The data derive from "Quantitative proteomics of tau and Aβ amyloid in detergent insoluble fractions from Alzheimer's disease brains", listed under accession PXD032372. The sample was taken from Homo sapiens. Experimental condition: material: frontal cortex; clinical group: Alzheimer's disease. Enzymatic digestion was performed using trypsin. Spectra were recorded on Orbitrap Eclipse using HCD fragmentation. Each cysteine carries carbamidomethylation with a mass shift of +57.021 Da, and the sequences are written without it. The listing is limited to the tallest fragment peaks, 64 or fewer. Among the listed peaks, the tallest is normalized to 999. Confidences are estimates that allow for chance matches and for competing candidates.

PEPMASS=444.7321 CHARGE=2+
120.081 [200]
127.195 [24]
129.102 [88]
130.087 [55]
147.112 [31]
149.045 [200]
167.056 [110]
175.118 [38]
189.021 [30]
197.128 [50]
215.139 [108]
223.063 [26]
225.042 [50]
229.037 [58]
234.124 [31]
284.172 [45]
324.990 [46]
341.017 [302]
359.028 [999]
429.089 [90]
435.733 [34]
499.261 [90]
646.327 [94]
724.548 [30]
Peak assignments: 147.112 (y1); 284.172 (y2); 499.261 (y4); 646.327 (y5); 129.102 (y1-H2O); 130.087 (y1-NH3); 215.139 (a2); 435.733 (precursor-H2O(2+)); 120.081 (Imm-F)
Plausible peptides: {"ELFSQHK": "95%"}
Theoretical neutral mass: 887.4501 Da
Share of listed intensity explained: 26%
Protein match: Schlafen family member 5 (SLFN5, Q08AF3)
Organism: Homo sapiens
Observed mass: 887.450 Da
Order not fixed by the main ion series: E1-L2, S4-Q5